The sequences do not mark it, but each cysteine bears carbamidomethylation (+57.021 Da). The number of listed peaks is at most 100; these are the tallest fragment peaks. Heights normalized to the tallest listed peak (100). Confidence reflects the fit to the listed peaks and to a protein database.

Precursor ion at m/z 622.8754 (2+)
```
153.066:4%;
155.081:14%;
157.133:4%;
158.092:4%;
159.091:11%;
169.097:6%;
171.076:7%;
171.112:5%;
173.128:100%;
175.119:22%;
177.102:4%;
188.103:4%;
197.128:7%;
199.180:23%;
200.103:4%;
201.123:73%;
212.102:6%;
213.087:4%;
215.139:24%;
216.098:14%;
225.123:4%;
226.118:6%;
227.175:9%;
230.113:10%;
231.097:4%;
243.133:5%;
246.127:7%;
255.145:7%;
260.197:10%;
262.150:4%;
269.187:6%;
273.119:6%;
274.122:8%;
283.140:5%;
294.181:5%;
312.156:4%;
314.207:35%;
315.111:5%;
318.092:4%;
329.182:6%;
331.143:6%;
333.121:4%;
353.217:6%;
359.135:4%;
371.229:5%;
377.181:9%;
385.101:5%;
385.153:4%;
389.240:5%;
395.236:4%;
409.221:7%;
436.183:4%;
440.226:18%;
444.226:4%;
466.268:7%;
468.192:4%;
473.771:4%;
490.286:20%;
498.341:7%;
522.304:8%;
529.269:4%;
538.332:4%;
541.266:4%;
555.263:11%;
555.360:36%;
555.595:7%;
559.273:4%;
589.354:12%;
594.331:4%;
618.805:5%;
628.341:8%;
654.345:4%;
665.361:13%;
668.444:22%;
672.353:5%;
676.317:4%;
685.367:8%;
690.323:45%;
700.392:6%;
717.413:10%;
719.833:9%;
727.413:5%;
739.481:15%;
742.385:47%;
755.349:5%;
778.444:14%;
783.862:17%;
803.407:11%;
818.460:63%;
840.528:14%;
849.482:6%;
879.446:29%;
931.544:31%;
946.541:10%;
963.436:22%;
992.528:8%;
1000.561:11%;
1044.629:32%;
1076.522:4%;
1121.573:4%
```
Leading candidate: SILITQVTELK
Chance of being right: 0.99
Monoisotopic mass: 1243.7388 Da; Mass error: -2.0 ppm; Share of listed intensity explained: 34%; Backbone bonds with an ion: 8 of 10; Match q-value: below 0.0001; Protein: Lipoprotein, putative (SPO2166, Q5LRG2); Measured neutral mass: 1243.736 Da
Ion assignments:
260.197  y2
389.240  y3
490.286  y4
589.354  y5
717.413  y6
818.460  y7
931.544  y8
1044.629  y9
201.123  b2
314.207  b3
371.229  y3-H2O
700.392  y6-NH3
173.128  a2
329.182  internal-TQV
Looks chimeric with: FGPGASDDELHGYLFSR (3+, m/z 623.29): y1 175.119, y2 262.150, y3 409.221, y4 522.304, y5 685.367, y6 742.385, y7 879.446, y8 992.528, y9 1121.573

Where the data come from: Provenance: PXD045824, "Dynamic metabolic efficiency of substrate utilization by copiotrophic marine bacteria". Organisms in this study: Alteromonas macleodii and Ruegeria pomeroyi DSS-3. The protease used was trypsin. Instrument used: Orbitrap Fusion.